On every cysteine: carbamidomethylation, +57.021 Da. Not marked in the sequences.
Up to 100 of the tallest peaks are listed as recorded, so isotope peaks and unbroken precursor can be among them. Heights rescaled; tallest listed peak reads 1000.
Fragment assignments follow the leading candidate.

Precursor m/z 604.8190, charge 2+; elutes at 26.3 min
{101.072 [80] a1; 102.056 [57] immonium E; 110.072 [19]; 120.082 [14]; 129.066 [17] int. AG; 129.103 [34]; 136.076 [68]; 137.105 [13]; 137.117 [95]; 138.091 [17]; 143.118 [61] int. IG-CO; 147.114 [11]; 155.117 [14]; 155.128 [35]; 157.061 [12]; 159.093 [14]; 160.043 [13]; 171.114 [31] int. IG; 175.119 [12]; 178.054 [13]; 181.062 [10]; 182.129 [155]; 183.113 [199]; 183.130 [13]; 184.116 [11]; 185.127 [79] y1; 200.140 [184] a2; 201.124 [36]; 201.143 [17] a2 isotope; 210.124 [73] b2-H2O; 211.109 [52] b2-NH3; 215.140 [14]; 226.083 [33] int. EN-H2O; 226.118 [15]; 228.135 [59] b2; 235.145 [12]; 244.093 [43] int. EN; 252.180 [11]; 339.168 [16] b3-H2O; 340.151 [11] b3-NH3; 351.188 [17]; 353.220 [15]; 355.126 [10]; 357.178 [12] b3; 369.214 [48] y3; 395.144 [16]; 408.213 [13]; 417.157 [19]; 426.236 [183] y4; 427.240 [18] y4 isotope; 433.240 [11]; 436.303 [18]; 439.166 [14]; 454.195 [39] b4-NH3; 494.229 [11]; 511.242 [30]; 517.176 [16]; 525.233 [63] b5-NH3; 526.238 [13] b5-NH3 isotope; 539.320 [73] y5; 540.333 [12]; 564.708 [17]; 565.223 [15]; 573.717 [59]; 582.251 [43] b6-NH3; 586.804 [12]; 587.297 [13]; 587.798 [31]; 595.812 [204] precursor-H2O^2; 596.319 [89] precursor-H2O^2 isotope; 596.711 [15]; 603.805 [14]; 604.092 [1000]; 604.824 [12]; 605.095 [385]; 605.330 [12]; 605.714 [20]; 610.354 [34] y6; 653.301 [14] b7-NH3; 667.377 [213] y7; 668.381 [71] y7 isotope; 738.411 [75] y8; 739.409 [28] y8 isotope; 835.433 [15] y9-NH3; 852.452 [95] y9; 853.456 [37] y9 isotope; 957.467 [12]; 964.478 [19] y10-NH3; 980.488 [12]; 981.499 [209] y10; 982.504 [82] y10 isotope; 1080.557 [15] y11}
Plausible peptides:
1) QVENAGAIGPSR[+10.0083], 99%
Modifications: a heavy SILAC label on R12 | Molecular formula: C43[13C]6H83N13[15N]4O18 | Theoretical neutral mass: 1207.6185 Da | Precursor mass error: +4.1 ppm | Matched intensity: 48% | Cleavages seen: 10 of 11 | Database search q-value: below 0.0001 | Precursor neutral mass: 1207.623 Da

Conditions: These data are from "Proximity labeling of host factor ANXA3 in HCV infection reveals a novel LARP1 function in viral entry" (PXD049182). The sample: organism: Homo sapiens; hepatitis C virus; strain: Huh7.5; material: cell lysate streptavidin pull-down; extract: biotinylated proteins, streptavidin enrichment, in-gel trypsin digest. Peptides were generated by digestion with trypsin. Fragmentation was carried out by HCD, with Q Exactive as the instrument.